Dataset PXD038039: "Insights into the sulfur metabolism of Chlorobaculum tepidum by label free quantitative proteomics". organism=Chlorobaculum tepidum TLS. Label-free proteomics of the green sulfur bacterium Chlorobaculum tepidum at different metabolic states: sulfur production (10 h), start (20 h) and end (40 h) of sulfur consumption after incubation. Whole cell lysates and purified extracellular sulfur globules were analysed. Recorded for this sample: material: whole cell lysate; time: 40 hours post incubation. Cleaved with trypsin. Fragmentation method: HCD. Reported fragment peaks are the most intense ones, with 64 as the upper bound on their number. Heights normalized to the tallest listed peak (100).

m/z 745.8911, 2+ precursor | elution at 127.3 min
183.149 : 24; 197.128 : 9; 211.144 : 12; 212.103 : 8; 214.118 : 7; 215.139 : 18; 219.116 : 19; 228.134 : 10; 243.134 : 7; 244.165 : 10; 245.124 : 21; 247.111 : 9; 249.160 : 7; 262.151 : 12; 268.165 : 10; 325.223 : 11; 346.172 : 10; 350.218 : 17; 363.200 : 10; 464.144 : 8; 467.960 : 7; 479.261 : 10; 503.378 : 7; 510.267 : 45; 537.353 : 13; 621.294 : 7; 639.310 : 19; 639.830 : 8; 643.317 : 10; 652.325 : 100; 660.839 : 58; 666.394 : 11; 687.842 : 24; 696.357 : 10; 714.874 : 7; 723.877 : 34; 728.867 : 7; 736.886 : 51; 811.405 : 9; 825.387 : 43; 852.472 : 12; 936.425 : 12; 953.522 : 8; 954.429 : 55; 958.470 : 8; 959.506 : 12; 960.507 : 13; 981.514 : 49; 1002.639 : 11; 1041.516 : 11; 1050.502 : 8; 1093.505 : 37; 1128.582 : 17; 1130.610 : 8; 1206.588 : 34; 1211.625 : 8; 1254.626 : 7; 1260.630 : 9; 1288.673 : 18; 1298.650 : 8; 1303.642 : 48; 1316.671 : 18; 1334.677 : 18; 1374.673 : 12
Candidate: VAPLREWEFTSR
How sure: 99%
Elemental formula: C68H103N19O19; Monoisotopic mass: 1489.7678 Da; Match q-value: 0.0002; Protein match: Argininosuccinate synthase (argG, Q8KDE0); Location: 143-154; Specificity: one end was not made by the enzyme; Order not fixed by the main ion series: L4-R5
Peaks accounted for:
183.149: int(PL-CO)
211.144: int(PL)
245.124: y2-NH3
262.151: y2
268.165: b3
346.172: y3-NH3
363.200: y3
510.267: y4
537.353: b5
621.294: y5-H2O
639.310: y5
652.325: y10-NH3^2+
660.839: y10^2+
666.394: b6
687.842: y11-NH3^2+
696.357: y11^2+
736.886: precursor-H2O^2+
811.405: int(PLREWE)
825.387: y6
852.472: b7
936.425: y7-H2O
953.522: a8
954.429: y7
981.514: b8
1093.505: y8-NH3
1128.582: b9
1206.588: y9-NH3
1211.625: b10-H2O
1288.673: a11
1298.650: b11-H2O
1303.642: y10-NH3
1316.671: b11
1374.673: y11-NH3